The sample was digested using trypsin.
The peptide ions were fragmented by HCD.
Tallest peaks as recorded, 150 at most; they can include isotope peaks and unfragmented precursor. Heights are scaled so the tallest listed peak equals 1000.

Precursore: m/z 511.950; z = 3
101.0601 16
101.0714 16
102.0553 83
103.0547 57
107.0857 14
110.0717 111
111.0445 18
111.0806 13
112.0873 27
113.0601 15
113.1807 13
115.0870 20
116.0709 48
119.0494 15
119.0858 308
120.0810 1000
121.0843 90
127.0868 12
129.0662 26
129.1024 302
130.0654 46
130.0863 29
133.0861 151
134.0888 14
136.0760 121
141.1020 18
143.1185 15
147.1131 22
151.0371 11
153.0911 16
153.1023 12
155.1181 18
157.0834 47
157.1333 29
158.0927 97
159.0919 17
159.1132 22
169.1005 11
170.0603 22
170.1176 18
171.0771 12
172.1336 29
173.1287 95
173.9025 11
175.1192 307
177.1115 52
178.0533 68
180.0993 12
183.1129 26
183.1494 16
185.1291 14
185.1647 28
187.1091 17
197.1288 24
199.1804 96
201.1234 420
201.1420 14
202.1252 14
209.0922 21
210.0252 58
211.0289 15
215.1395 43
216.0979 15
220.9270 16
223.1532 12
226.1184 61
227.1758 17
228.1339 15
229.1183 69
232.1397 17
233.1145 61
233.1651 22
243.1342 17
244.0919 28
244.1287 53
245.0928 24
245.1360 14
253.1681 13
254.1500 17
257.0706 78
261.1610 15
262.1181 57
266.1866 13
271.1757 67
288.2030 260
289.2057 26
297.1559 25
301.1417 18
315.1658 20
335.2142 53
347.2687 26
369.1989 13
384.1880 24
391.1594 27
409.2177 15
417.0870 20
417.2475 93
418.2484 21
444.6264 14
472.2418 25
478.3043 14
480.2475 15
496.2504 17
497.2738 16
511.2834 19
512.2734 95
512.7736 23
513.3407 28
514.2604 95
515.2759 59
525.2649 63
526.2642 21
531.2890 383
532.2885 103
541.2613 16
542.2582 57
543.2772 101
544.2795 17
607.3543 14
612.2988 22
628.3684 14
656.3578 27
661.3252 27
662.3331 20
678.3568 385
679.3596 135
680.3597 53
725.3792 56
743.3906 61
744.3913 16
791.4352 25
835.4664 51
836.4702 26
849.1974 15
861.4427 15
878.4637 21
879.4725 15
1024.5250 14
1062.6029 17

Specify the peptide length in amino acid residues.
Peptide length = 13 residues.

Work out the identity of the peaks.
175.1192 -> y1 +R, 288.2030 -> y2 +L, 417.2475 -> y3 +E, 531.2890 -> y4 +N, 678.3568 -> y5 +F, 791.4352 -> y6 +I, 878.4637 -> y7 +S, 1062.6029 -> y9 +AL, 229.1183 -> b2 +DI, 472.2418 -> b4 +DK, 543.2772 -> b5 +A, 656.3578 -> b6 +L, 743.3906 -> b7 +S, 158.0927 -> y1-NH3, 271.1757 -> y2-NH3, 514.2604 -> y4-NH3, 661.3252 -> y5-NH3, 861.4427 -> y7-NH3, 525.2649 -> b5-H2O, 725.3792 -> b7-H2O, 201.1234 -> a2, 628.3684 -> a6, 157.1333 -> internal AL-CO, 185.1291 -> internal AL, 215.1395 -> internal EL-CO, 216.0979 -> internal NE-CO, 233.1651 -> internal IF-CO, 243.1342 -> internal EL, 244.0919 -> internal NE, 244.1287 -> internal DK, 261.1610 -> internal IF, 262.1181 -> internal FN, 315.1658 -> internal DKA, 391.1594 -> internal FNE, 102.0553 -> immonium E, 112.0873 -> immonium R-NH3, 120.0810 -> immonium F, 121.0843 -> immonium F 13C, 202.1252 -> a2 13C, 289.2057 -> y2 13C, 418.2484 -> y3 13C, 526.2642 -> b5-H2O 13C, 532.2885 -> y4 13C, 544.2795 -> b5 13C, 662.3331 -> y5-NH3 13C, 679.3596 -> y5 13C, 680.3597 -> y5 13C2, 744.3913 -> b7 13C, 879.4725 -> y7 13C

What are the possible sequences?
DIDKALSIFNELR
Confidence: high

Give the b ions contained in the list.
b2, b4, b5, b6 and b7.